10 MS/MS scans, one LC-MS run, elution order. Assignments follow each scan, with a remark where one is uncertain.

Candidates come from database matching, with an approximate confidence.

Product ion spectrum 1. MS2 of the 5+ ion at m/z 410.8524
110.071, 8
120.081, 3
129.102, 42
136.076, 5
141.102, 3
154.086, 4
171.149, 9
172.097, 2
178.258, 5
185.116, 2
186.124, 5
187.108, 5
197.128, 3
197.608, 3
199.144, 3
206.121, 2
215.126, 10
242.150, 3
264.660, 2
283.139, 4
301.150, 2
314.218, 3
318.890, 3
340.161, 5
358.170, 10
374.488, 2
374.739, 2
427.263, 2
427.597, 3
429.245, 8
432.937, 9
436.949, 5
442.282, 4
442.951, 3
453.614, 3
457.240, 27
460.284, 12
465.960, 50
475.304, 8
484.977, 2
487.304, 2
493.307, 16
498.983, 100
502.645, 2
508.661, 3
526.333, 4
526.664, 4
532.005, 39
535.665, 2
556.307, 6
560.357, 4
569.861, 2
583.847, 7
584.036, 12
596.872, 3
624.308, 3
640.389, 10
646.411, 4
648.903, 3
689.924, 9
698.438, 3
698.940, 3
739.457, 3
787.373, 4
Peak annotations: 171.149 internal-VV-CO, 186.124 internal-GK, 187.108 y2, 199.144 internal-VV, 283.139 b3-H2O, 301.150 b3, 340.161 b4-H2O, 358.170 b4, 429.245 a5, 432.937 y11^3, 457.240 b5, 465.960 y12^3, 498.983 y13^3, 532.005 y14^3, 556.307 b6, 583.847 y10-NH3^2, 584.036 y16^3, 640.389 y11-NH3^2, 648.903 y11^2, 689.924 y12-NH3^2, 698.438 y12^2, 698.940 y12^2 iso1, 739.457 y13-NH3^2
Match: DGKGVVVVIKRRSGQRKPA - strong

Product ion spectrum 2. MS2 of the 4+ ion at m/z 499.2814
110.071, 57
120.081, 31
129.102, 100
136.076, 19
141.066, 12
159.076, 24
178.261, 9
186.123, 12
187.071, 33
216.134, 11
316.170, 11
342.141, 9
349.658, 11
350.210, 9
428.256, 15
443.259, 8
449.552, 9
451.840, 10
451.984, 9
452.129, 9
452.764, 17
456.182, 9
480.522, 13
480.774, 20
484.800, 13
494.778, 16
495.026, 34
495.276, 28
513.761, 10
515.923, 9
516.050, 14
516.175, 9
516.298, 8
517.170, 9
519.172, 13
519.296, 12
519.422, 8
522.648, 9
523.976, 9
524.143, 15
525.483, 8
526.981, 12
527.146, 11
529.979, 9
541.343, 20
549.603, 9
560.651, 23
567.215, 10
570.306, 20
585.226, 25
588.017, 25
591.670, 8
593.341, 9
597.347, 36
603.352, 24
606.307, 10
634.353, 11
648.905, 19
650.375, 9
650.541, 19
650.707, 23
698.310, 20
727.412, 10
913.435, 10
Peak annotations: 110.071 H immonium, 159.076 a2, 186.123 internal-KG, 187.071 b2, 216.134 internal-SK, 342.141 y3, 349.658 y6^2, 428.256 b8^2, 443.259 internal-EKGK, 452.764 y16^4, 456.182 y4, 484.800 b9^2, 494.778 prec-H2O^4, 495.026 prec-NH3^4, 495.276 prec-NH3^4 iso1, 513.761 y9^2, 541.343 b10^2, 560.651 y15^3, 567.215 y5-H2O, 570.306 y10^2, 585.226 y5, 597.347 b16^3, 603.352 y16^3, 634.353 y11^2, 648.905 b12^2, 698.310 y6, 727.412 b7, 913.435 y8
Match: GEKGKNIKIISKIENHEG - very strong

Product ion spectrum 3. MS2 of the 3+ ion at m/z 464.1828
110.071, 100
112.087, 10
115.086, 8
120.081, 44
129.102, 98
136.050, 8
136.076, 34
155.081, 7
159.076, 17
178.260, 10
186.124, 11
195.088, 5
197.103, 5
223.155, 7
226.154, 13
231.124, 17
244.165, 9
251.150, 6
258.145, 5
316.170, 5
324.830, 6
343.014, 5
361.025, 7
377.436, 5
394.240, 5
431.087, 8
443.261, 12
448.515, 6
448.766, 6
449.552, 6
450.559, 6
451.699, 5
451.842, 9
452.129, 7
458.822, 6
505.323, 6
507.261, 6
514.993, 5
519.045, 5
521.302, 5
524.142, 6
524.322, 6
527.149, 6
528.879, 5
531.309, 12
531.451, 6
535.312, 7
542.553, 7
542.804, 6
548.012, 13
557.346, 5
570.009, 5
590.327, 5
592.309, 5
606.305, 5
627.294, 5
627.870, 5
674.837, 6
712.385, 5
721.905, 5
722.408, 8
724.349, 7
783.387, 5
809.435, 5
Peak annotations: -
Match: unknown

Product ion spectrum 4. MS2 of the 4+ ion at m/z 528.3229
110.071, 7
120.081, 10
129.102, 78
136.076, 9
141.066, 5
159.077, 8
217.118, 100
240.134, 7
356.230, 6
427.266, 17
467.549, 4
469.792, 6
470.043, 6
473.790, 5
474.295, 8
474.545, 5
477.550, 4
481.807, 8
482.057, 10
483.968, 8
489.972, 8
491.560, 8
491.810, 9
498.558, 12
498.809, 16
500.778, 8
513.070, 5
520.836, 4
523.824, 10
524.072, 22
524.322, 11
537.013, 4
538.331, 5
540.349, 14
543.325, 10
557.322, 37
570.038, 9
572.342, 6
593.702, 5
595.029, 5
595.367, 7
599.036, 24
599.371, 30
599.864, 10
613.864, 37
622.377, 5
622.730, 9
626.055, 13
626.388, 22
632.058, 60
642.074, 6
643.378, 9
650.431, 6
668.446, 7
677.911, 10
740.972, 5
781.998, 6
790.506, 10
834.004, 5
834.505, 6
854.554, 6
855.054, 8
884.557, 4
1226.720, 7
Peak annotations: 159.077 a2, 217.118 y2, 356.230 internal-QKV, 427.266 internal-AQKV, 481.807 y17^4, 482.057 y17^4 iso1, 489.972 b13^3, 500.778 b9^2, 523.824 prec-H2O^4, 524.072 prec-NH3^4, 524.322 prec-NH3^4 iso1, 557.322 b10^2, 572.342 y5, 599.036 b16^3, 599.371 y16^3, 613.864 b11^2, 632.058 b17^3, 642.074 y17^3, 643.378 y6, 677.911 b12^2, 781.998 y14-H2O^2, 834.004 b15^2, 834.505 y15^2, 884.557 y8, 1226.720 b11
Match: GEKKSRLSNLIKLAQKVPT - very strong

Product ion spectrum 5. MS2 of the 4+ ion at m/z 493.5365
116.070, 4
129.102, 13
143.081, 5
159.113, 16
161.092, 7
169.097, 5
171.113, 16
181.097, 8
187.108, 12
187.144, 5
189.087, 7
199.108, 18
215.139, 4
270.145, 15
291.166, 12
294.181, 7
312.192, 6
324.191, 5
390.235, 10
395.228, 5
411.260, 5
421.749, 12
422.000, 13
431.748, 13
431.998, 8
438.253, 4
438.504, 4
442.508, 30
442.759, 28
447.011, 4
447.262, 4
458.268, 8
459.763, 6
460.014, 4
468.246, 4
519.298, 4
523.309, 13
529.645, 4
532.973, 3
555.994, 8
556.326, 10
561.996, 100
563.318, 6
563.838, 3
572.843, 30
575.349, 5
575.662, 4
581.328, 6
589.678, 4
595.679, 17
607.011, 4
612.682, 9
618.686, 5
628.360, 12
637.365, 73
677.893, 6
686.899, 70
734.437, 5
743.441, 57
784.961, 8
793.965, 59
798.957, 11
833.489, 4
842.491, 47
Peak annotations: 129.102 y1-H2O, 159.113 a2, 161.092 internal-ST-CO, 169.097 b2-H2O, 171.113 internal-LG, 181.097 internal-TP-H2O, 187.108 b2, 187.144 internal-TL-CO, 189.087 internal-ST, 199.108 internal-TP, 215.139 internal-TL, 270.145 b3-H2O, 291.166 y3, 294.181 internal-PTL-H2O, 312.192 internal-PTL, 390.235 y4, 411.260 internal-PTLV, 421.749 y16^4, 422.000 y16^4 iso1, 447.011 y17^4, 447.262 y17^4 iso1, 458.268 y13^3, 468.246 b5-H2O, 523.309 y10^2, 529.645 y15^3, 561.996 y16^3, 563.838 y11-H2O^2, 572.843 y11^2, 575.349 y6, 581.328 b6-H2O, 595.679 y17^3, 628.360 y12-H2O^2, 637.365 y12^2, 677.893 y13-H2O^2, 686.899 y13^2, 734.437 y14-H2O^2, 743.441 y14^2, 784.961 y15-H2O^2, 793.965 y15^2, 833.489 y16-H2O^2, 842.491 y16^2
Match: VSTPTLVEVSRNLGKVGSK - very strong

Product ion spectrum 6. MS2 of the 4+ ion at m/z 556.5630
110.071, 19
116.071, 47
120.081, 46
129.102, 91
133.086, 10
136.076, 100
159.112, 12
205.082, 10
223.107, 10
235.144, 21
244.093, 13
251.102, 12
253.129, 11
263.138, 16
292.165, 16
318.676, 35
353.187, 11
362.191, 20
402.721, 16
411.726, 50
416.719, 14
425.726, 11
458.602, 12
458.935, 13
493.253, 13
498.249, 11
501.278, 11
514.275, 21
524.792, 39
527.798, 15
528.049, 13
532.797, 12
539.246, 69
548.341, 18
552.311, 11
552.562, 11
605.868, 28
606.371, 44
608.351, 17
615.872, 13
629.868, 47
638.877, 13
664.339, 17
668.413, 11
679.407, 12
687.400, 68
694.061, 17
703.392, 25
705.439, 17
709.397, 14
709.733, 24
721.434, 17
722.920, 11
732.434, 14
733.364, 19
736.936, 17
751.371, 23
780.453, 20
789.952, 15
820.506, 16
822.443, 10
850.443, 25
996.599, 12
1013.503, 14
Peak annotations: 110.071 H immonium, 116.071 y1, 136.076 Y immonium, 253.129 y2, 416.719 b7-H2O^2, 425.726 b7^2, 458.602 y11^3, 458.935 y11^3 iso1, 498.249 b8-H2O^2, 501.278 b4, 552.311 prec-NH3^4, 552.562 prec-NH3^4 iso1, 605.868 y10^2, 608.351 y5, 664.339 b5, 687.400 y11^2, 703.392 b17^3, 721.434 y6, 733.364 b6-H2O, 736.936 y12^2, 751.371 b6, 780.453 y13^2, 820.506 y7, 822.443 a7, 850.443 b7, 1013.503 b8
Match: RKESYSVYVYKVLKQVHP - very strong

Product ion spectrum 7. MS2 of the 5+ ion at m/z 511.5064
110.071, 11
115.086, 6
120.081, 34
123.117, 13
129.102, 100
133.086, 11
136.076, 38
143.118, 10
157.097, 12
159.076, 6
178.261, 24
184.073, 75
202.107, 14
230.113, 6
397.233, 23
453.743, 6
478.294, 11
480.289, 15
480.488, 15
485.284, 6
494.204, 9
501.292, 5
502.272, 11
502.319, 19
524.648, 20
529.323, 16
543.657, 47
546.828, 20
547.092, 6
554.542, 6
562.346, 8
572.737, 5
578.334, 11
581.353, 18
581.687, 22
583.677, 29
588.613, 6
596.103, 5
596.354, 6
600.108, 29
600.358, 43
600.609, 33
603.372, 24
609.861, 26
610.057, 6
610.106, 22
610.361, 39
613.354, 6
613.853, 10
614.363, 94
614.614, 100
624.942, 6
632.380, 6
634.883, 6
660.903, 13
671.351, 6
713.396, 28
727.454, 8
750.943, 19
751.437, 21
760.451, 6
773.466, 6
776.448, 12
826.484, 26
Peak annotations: 110.071 H immonium, 120.081 F immonium, 129.102 a2, 157.097 b2, 480.289 y20^5, 480.488 y20^5 iso1, 713.396 y6, 773.466 y13^2, 826.484 y7
Match: VGPDRLEKLKNVIHKIFSKFGK - weak

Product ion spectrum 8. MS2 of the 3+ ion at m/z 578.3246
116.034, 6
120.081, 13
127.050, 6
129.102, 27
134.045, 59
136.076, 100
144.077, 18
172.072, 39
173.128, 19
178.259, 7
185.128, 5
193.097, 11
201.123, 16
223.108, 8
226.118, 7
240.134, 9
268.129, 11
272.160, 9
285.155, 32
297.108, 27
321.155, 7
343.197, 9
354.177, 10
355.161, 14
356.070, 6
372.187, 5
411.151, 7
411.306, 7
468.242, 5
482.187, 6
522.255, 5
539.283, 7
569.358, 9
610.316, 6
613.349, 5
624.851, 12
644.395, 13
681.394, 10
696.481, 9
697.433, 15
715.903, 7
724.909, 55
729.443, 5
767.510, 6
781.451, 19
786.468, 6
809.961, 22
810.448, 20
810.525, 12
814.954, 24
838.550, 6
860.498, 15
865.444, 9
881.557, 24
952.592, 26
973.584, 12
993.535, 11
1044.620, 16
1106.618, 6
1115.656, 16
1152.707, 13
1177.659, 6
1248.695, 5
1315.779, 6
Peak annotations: 116.034 y1-H2O, 134.045 y1, 136.076 Y immonium, 144.077 a2, 172.072 b2, 173.128 internal-LS-CO, 185.128 internal-LA, 201.123 internal-LS, 268.129 b3-NH3, 272.160 internal-SLA, 285.155 b3, 297.108 y2, 343.197 internal-SLAA, 354.177 b4-H2O, 355.161 b4-NH3, 372.187 b4, 411.151 y4, 468.242 b5-NH3, 482.187 y5, 539.283 b6-NH3, 610.316 b7-NH3, 624.851 y13^2, 681.394 y14^2, 715.903 y15-H2O^2, 724.909 y15^2, 781.451 y16^2, 809.961 y17^2, 865.444 y9, 993.535 y10, 1106.618 y11, 1177.659 y12, 1248.695 y13
Match: NGLSLAALKKALAAGGYD - very strong

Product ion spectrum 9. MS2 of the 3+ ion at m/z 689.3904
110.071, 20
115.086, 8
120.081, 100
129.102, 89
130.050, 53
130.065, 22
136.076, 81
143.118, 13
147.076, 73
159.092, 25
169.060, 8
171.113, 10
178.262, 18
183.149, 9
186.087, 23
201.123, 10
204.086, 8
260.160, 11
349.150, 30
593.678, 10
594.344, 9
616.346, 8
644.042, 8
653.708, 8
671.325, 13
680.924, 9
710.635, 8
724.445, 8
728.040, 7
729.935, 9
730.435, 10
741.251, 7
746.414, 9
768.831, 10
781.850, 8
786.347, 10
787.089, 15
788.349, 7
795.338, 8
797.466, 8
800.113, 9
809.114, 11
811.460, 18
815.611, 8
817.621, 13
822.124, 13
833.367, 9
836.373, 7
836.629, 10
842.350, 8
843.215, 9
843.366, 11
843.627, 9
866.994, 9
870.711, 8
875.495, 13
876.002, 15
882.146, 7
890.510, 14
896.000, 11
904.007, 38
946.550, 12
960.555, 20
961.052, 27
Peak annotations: 130.050 y1-NH3, 136.076 Y immonium, 147.076 y1, 169.060 b2-NH3, 186.087 b2, 260.160 y2, 349.150 b3, 729.935 b12^2, 730.435 b12^2 iso1, 811.460 b13^2, 875.495 b14^2, 876.002 b14^2 iso1, 904.007 b15^2, 960.555 b16^2, 961.052 b16^2 iso1
Match: ANYIKILRKMLNYQGLQ - strong

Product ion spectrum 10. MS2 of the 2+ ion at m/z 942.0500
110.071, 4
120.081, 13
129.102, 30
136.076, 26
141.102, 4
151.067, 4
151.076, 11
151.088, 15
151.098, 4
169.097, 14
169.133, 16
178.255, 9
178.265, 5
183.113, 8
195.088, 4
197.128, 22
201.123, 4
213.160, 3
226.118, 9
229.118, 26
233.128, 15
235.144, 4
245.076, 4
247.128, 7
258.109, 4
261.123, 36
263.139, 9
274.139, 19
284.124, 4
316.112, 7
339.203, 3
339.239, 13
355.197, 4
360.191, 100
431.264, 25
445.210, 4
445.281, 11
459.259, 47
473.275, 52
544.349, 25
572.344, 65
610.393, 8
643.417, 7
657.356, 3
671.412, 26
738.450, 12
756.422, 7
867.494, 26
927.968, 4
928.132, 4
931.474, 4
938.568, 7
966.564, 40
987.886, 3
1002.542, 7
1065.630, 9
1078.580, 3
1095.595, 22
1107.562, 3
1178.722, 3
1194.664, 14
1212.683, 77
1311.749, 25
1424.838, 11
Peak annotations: 136.076 Y immonium, 169.133 a2, 197.128 b2, 213.160 internal-VI, 229.118 y2-H2O, 233.128 internal-PY-CO, 235.144 internal-YV-CO, 247.128 y2, 258.109 internal-QE, 261.123 internal-PY, 263.139 internal-YV, 339.239 internal-PLK, 360.191 b3, 431.264 a4, 459.259 b4, 473.275 internal-PYVI, 544.349 a5, 572.344 b5, 610.393 internal-PLKTGL, 643.417 a6, 671.412 b6, 1002.542 y9, 1194.664 y11-H2O, 1212.683 y11, 1311.749 y12, 1424.838 y13
Match: VPYVIVPLKTGLQEVEV - strong

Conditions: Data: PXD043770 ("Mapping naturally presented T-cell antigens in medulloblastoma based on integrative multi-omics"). organism=Homo sapiens. Experimental condition: material: brain tumor tissue; clinical group: medulloblastoma; extract: HLA class II immunoprecipitation (Tü39 and L243). Digestion enzyme: none used. MS/MS on Orbitrap Fusion Lumos, fragmentation by HCD.